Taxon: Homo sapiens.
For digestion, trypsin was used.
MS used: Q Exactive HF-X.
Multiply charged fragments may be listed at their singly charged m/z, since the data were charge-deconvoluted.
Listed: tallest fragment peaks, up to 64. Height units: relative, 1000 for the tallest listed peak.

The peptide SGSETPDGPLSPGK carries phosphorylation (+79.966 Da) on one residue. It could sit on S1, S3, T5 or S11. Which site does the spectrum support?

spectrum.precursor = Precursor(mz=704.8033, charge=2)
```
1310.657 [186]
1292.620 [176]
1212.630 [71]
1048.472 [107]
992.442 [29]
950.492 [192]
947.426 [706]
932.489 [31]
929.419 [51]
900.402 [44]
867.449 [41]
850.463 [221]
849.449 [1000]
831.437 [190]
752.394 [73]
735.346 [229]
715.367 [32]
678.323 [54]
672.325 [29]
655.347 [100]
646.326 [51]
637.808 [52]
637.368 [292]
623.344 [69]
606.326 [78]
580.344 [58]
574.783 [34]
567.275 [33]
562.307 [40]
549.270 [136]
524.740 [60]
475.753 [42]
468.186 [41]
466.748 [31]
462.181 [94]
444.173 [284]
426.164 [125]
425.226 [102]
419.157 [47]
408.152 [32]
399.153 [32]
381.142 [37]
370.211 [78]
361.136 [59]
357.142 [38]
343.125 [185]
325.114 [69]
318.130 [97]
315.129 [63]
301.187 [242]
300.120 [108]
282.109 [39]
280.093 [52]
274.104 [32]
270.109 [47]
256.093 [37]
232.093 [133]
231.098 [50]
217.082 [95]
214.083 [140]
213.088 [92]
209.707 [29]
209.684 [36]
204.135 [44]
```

b5 at 462.181, y7 at 735.346 and y9 at 947.426 can be matched with the modification on S11, but not with it on T5. Ion evidence (b3 at 232.093, y7 at 735.346 and y9 at 947.426) fits S11, not S3. b3 at 232.093, y7 at 735.346 and y9 at 947.426 can be explained by S11 but not by S1. Assigned site S11: SGSETPDGPLS(+79.97)PGK.

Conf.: 0.99
Fragment matches: y9-H3PO4 (849.45) | y9 (947.43) | y7-H3PO4 (637.37) | b5-H2O (444.17) | y3 (301.19) | y7 (735.35) | y10-H3PO4 (950.49) | b4-H2O (343.13) | b3-H2O (214.08) | b3 (232.09) | internal SET-H2O (300.12) | y10 (1048.47) | y9-H3PO4 2+ (425.23) | internal SET (318.13) | internal SE (217.08) | b5 (462.18) | internal PD (213.09) | y4-H3PO4 (370.21) | y8-H3PO4 (752.39) | y10 2+ (524.74) | b4 (361.14) | y6-H3PO4 (580.34) | y6 (678.32) | y9-H2O (929.42) | internal ET (231.10) | internal PDG (270.11) | y2 (204.14) | y10-H3PO4 2+ (475.75) | y4 (468.19) | internal GSE-H2O (256.09) | internal GSE (274.10)